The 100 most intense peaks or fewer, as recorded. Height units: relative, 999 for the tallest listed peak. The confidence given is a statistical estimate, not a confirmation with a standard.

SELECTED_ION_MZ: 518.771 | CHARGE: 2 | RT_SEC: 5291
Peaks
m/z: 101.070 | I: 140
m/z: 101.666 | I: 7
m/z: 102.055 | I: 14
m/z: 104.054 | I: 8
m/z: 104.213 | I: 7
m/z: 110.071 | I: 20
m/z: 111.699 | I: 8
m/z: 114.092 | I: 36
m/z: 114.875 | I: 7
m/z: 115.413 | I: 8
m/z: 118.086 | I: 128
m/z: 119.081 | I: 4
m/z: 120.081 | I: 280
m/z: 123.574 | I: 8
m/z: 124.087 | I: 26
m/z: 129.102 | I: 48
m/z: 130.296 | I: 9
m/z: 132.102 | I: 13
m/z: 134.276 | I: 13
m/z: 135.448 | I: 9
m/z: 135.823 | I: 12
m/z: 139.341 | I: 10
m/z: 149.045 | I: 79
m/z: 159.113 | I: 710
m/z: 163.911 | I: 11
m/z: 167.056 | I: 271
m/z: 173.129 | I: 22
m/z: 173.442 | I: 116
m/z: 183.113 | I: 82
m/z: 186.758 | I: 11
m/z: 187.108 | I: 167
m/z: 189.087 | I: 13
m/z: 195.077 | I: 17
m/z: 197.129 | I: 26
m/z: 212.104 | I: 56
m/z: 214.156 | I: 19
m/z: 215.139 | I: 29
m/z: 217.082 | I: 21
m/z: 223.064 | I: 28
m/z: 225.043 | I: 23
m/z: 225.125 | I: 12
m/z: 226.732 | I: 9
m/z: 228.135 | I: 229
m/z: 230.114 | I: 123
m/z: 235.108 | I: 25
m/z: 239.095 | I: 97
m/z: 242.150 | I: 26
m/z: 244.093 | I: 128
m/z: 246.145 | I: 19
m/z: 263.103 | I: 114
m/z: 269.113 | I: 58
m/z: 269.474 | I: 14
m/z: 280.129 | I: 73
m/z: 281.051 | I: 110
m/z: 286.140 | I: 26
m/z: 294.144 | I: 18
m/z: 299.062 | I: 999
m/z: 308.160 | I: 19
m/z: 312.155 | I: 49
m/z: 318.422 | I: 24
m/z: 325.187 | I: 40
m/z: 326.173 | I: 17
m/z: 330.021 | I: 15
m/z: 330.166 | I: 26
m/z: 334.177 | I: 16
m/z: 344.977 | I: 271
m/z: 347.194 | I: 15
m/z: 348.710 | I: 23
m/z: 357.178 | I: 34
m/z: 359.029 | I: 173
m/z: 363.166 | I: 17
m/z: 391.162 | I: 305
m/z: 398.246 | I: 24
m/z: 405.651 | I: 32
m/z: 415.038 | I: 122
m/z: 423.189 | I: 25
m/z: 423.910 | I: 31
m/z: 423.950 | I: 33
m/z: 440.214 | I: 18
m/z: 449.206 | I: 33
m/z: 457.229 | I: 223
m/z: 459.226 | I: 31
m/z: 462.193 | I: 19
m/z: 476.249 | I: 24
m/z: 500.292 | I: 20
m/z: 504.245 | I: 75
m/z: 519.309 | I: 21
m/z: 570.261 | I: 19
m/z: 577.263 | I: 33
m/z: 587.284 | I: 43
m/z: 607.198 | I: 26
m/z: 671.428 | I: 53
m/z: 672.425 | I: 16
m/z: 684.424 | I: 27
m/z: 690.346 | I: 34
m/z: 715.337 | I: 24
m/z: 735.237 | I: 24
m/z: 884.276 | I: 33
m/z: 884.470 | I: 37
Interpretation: SVFDQLTQV [99%]
PTMs: none
Elemental formula: C46H73N11O16
Monoisotopic mass: 1035.5237 Da
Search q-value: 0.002
Protein's organism: Homo sapiens
Residues whose order the peaks leave open: S1-V2
Ions assigned: imm. Q 101.07, y1 118.09, imm. F 120.08, a2 159.11, b2 187.11, y2-H2O 228.14, y2 246.15, y3-NH3 330.17, b3 334.18, y3 347.19, DQL internal 357.18, FDQ internal 391.16, b4 449.21, FDQL internal 504.25, b5 577.26, b6 690.35

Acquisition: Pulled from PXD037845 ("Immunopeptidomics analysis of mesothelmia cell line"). Sample organism: Homo sapiens. Note that the peptides were measured with no protease digestion. Instrument used: Orbitrap Fusion.